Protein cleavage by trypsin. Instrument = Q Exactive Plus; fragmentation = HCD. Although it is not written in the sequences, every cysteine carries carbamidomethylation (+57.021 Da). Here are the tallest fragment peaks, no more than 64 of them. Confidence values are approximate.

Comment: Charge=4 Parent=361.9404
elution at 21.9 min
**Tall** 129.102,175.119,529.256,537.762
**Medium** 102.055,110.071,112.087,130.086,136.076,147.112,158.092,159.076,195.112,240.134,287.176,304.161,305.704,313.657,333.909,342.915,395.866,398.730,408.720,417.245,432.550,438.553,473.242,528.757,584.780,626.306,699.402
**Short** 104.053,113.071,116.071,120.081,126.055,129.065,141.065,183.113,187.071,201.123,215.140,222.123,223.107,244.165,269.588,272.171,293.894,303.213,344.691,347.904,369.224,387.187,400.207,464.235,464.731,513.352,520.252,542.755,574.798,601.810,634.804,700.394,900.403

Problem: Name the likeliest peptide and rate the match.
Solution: LEKEEQDRLER
Match probability: 99%

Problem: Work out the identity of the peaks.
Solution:
mz,ion
102.055,imm. E
112.087,imm. R-NH3
158.092,y1-NH3
175.119,y1
215.140,a2
287.176,y4++
304.161,y2
344.691,y5++
387.187,int(EKE)
400.207,y6-NH3++
408.720,y6++
417.245,y3
464.235,y7-H2O++
464.731,y7-NH3++
473.242,y7++
528.757,y8-H2O++
537.762,y8++
601.810,y9++